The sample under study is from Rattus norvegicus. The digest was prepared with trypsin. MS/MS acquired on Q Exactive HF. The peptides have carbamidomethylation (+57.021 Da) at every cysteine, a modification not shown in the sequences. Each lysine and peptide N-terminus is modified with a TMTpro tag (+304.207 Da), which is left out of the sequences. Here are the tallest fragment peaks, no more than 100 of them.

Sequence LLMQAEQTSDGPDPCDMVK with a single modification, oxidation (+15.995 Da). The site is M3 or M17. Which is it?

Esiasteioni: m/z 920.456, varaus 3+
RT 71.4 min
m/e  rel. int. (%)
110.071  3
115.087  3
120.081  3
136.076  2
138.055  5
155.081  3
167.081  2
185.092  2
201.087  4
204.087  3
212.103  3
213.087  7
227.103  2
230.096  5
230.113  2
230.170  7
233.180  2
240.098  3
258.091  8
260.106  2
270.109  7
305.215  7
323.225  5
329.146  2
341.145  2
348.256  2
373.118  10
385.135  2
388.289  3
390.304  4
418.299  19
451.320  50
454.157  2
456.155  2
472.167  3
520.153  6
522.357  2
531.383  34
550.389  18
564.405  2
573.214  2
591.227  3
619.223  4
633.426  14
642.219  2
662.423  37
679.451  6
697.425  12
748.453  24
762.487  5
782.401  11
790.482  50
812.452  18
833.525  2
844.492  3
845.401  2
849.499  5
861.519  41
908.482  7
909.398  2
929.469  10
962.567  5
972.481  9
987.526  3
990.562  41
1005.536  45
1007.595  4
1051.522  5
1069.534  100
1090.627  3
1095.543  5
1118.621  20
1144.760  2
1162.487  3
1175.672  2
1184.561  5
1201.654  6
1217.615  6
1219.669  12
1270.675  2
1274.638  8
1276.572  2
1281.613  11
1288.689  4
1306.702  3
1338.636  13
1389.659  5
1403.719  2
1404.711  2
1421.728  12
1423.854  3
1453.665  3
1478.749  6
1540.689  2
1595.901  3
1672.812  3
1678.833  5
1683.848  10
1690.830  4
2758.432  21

There is a fit between b(4) at 790.482, b(6) at 990.562 and y(6) at 1069.534 and M17, and none between b(4) at 790.482, b(6) at 990.562 and y(6) at 1069.534 and M3. The position is M17, as in LLMQAEQTSDGPDPCDM[Oxidation]VK.

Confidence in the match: confident, 99%
Annotation:
ion	m/z
internal GP	155.081
internal PD-CO	185.092
internal AE	201.087
internal QT-H2O	212.103
internal PD	213.087
internal PC-CO	230.096
internal QT	230.113
internal PC	258.091
internal MQ	260.106
internal DGP	270.109
tag ion	305.215
internal QAE	329.146
internal DPC	373.118
internal DGPD	385.135
a(1)	390.304
b(1)	418.299
y(1)	451.320
internal PCDM[Oxidation]	520.153
b(2)	531.383
y(2)	550.389
internal PCDM[Oxidation]V	619.223
y(3)-CH4SO	633.426
b(3)	662.423
y(3)	697.425
y(4)-CH4SO	748.453
a(4)	762.487
b(4)	790.482
y(4)	812.452
a(5)	833.525
b(5)-NH3	844.492
b(5)	861.519
y(5)-CH4SO	908.482
a(6)	962.567
y(5)	972.481
b(6)	990.562
y(6)-CH4SO	1005.536
y(6)-H2O	1051.522
y(6)	1069.534
a(7)	1090.627
b(7)	1118.621
y(7)	1184.561
b(8)-H2O	1201.654
y(8)-CH4SO	1217.615
b(8)	1219.669
y(9)-CH4SO	1274.638
y(8)	1281.613
b(9)-H2O	1288.689
b(9)	1306.702
y(9)	1338.636
y(10)-CH4SO	1389.659
b(10)-H2O	1403.719
b(10)-NH3	1404.711
b(10)	1421.728
y(10)	1453.665
b(11)	1478.749
y(11)	1540.689
b(13)-H2O	1672.812
b(13)	1690.830